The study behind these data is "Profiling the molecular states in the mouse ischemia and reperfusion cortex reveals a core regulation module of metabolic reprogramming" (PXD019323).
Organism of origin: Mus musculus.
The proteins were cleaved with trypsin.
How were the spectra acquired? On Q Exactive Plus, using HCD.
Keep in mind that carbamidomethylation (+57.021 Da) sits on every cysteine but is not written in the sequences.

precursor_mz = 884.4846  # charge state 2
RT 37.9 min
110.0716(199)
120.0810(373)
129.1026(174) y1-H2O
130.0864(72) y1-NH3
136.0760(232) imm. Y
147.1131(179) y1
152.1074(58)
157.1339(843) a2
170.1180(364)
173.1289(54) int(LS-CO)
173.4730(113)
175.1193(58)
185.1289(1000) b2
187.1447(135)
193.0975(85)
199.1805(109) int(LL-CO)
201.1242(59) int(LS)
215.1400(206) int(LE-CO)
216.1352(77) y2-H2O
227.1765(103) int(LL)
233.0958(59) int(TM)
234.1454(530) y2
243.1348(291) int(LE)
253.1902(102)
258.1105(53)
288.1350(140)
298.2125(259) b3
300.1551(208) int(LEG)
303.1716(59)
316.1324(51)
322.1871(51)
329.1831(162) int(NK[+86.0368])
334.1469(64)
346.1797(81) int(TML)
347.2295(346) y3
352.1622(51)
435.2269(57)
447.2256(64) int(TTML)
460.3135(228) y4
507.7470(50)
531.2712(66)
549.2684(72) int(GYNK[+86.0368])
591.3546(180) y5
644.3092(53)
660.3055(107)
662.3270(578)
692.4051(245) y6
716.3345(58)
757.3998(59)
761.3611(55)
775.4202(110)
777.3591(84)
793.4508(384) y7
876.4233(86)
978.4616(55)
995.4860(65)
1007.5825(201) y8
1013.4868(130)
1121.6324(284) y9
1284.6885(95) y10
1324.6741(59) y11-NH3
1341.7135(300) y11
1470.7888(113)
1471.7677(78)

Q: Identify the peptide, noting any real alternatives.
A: ALLEGYNK[+86.0368]TTMLLSK
P(correct): 0.90

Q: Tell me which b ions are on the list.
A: b2 and b3.

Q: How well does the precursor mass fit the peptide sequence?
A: theoretical_mz=884.4817; error=+3.3 ppm.